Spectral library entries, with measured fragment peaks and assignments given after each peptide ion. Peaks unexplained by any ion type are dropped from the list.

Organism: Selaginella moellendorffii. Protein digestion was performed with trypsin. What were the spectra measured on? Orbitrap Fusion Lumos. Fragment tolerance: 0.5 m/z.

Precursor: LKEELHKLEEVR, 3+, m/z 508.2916
242.3	33 "b2"
274.2	94 "y2"
387.4	83 "y6^2"
403.4	34 "y3"
440.0	108 "b7^2"
471.0	158 "y11^3"
496.7	106 "b8^2"
500.2	370 "b4"
501.4	19 "b4 M+1"
532.4	69 "y4"
533.4	18 "y4 M+1"
625.6	247 "b10^2"
632.7	200 "y10-H2O^2"
641.7	1000 "y10^2"
645.4	162 "y5"
646.5	65 "y5 M+1"
705.9	171 "y11^2"
750.6	59 "b6"
751.5	24 "b6 M+1"
773.6	51 "y6"
774.6	28 "y6 M+1"
Confidence: 99%

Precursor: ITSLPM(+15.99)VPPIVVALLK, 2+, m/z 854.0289
387.4	21 "a4"
397.4	26 "b4-H2O"
647.2	1000 "y12^2"
703.6	73 "y13^2"
747.3	25 "y14^2"
758.7	75 "b7"
759.6	13 "b7 M+1"
835.7	31 "y8-NH3"
949.9	450 "y9"
950.9	149 "y9 M+1"
1049.0	57 "y10"
1049.9	29 "y10 M+1"
1196.1	25 "y11"
1293.1	510 "y12"
1294.0	194 "y12 M+1"
Confidence: 98%

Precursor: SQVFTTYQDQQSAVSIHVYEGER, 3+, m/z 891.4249
738.2	85 "y13^2"
809.5	87 "b7-H2O"
819.8	173 "y21^3"
859.7	213 "y15^2"
923.8	352 "y16^2"
1005.4	636 "y17^2"
1055.9	667 "y18^2"
1106.4	900 "y19^2"
1180.0	1000 "y20^2"
1229.5	566 "y21^2"
1249.8	49 "b22^2"
Confidence: 99%

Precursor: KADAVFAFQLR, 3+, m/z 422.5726
282.4	337 "y4^2"
288.3	212 "y2"
316.8	218 "b6^2"
318.0	352 "y5^2"
352.4	1000 "b7^2"
386.3	63 "b4"
391.4	632 "y6^2"
416.4	429 "y3"
485.4	656 "b5"
486.5	272 "b5 M+1"
490.0	243 "b9^2"
534.1	154 "y9^2"
563.5	751 "y4"
564.5	293 "y4 M+1"
632.5	598 "b6"
633.5	290 "b6 M+1"
634.5	366 "y5"
635.5	93 "y5 M+1"
703.5	431 "b7"
704.5	139 "b7 M+1"
Confidence: 99%

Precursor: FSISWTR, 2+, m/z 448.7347
207.1	127 "a2"
235.2	213 "b2"
276.4	61 "y2"
320.3	24 "a3"
330.3	213 "b3-H2O"
417.4	69 "b4-H2O"
435.3	99 "b4"
436.1	33 "b4 M+1"
440.0	553 "prec-H2O^2"
462.4	247 "y3"
463.5	43 "y3 M+1"
549.4	876 "y4"
550.4	236 "y4 M+1"
603.5	37 "b5-H2O"
662.5	1000 "y5"
663.5	337 "y5 M+1"
749.6	185 "y6"
750.6	75 "y6 M+1"
Confidence: 98%

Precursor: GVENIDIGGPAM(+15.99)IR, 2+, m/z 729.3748
496.4	130 "b5-NH3"
513.4	141 "b5"
603.5	155 "y5"
611.5	54 "b6-NH3"
628.6	113 "b6"
651.6	94 "y12^2"
660.5	257 "y6"
661.4	97 "y6 M+1"
717.6	1000 "y7"
718.5	375 "y7 M+1"
720.3	376 "prec-H2O^2"
741.6	186 "b7"
781.6	117 "b8-NH3"
782.6	53 "b8-NH3 M+1"
798.6	156 "b8"
830.7	214 "y8"
831.7	71 "y8 M+1"
855.7	105 "b9"
945.7	555 "y9"
946.7	210 "y9 M+1"
1058.8	53 "y10"
1170.8	63 "b12"
1172.9	62 "y11"
Confidence: 99%